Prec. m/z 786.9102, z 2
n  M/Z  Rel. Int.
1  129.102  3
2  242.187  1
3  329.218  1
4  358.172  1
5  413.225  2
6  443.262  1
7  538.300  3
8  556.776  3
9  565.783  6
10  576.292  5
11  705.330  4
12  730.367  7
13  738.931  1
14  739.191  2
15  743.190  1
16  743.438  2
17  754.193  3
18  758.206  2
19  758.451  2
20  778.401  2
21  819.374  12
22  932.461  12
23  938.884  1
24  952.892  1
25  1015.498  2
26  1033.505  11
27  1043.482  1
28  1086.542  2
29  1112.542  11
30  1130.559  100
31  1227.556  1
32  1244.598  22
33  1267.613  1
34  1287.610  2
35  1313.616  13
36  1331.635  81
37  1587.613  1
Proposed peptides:
1. LKSNPTLNEYHTR, 99%
Mods: none
Molecular formula: C68H109N21O22
Calculated monoisotopic mass: 1571.8056 Da
Error: +0.2 ppm
Backbone bonds with an ion: 10 of 12
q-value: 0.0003
From protein: Apolipoprotein A-I (Apoa1, Q00623)
Residues: 204-216
Observed mass: 1571.806 Da
Labelled peaks: b2 (242.187); b3 (329.218); y3 (413.225); b4 (443.262); y9-H2O++ (556.776); y9++ (565.783); y4 (576.292); y5 (705.330); y12++ (730.367); p-NH3++ (778.401); y6 (819.374); y7 (932.461); y8-H2O (1015.498); y8 (1033.505); y9-H2O (1112.542); y9 (1130.559); y10 (1244.598); y11-H2O (1313.616); y11 (1331.635)

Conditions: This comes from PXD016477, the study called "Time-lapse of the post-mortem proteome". Organism: Mus musculus. Experimental condition: strain: CBB6F1; material: mandible (dentary); genotype: wild type; treatment: post-mortem at 21 °C; time: 24 h post-mortem. Proteins were cut into peptides with trypsin. Data acquired on Q Exactive.